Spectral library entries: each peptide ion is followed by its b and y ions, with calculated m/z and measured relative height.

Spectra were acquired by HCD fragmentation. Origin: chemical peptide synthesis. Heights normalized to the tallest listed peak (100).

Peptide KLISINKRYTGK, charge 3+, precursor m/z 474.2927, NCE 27
646.888, 100 "y11++"
590.346, 97 "y10++"
533.804, 37 "y9++"
637.883, 13 "b11++"
1066.600, 7 "y9"
490.288, 6 "y8++"
866.484, 6 "y7"
242.186, 4 "b2"
147.113, 3 "y1"
624.346, 3 "y5"
204.134, 2 "y2"
355.270, 2 "b3"
433.746, 2 "y7++"
752.441, 2 "y6"
979.568, 2 "y8"

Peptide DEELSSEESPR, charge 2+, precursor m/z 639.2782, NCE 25
791.353, 100 "y7"
374.119, 75 "b3"
704.321, 49 "y6"
904.437, 43 "y8"
245.077, 37 "b2"
617.289, 35 "y5"
487.203, 27 "b4"
175.119, 22 "y1"
517.243, 20 "y9++"
359.204, 19 "y3"
1033.480, 12 "y9"
272.172, 11 "y2"
488.246, 11 "y4"
574.235, 8 "b5"

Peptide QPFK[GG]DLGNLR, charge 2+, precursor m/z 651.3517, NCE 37
687.378, 100 "y6"
572.352, 82 "y5"
1076.585, 47 "y8"
175.119, 45 "y1"
459.267, 41 "y4"
587.322, 29 "y9++"
929.516, 24 "y7"
288.203, 13 "y2"
373.187, 7 "b3"
402.246, 7 "y3"
1173.637, 7 "y9"
226.119, 6 "b2"